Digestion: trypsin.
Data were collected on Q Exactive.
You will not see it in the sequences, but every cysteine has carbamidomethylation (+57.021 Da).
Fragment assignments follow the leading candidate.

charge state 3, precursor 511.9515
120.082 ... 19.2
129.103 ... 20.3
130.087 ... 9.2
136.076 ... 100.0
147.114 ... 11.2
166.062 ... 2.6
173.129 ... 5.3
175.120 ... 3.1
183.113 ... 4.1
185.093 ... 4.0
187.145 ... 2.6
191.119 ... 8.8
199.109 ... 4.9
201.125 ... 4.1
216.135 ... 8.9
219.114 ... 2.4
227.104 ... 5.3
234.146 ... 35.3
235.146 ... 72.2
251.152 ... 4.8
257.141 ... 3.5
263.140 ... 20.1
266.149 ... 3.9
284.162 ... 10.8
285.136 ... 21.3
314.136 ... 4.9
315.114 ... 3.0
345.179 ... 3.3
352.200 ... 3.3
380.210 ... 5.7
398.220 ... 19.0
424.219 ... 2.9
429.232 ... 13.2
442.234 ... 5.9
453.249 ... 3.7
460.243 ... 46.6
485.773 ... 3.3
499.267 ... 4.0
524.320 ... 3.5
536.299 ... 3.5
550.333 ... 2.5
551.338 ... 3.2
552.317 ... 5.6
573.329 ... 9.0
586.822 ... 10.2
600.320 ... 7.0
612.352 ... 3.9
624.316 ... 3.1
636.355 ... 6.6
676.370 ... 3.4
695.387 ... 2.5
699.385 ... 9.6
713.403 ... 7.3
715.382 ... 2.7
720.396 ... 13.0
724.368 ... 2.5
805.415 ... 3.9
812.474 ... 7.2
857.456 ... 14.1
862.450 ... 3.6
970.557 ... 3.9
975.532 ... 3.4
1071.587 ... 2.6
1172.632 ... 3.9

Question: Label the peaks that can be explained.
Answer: 147.114 y1 | 234.146 y2 | 460.243 y4 | 573.329 y5 | 720.396 y6 | 857.456 y7 | 429.232 y7^2 | 485.773 y8^2 | 1071.587 y9 | 536.299 y9^2 | 1172.632 y10 | 586.822 y10^2 | 636.355 y11^2 | 263.140 b2 | 129.103 y1-18 | 130.087 y1-17 | 216.135 y2-18 | 345.179 y3-18 | 442.234 y4-18 | 235.146 a2 | 173.129 int. VT-28 | 183.113 int. VT-18 | 199.109 int. PE-28 | 201.125 int. VT | 227.104 int. PE | 251.152 int. LH | 257.141 int. HF-28 | 285.136 int. HF | 314.136 int. PES | 352.200 int. TLH | 398.220 int. LHF | 453.249 int. TTLH | 499.267 int. TLHF | 120.082 immonium F | 136.076 immonium Y

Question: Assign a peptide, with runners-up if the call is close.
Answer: VYVTTLHFIPESK 99%

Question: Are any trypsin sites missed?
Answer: There are none.

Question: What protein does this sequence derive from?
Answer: F10B6.35 (Q9LQT7), residues 95 to 107; number of other genes with the same peptide: 1.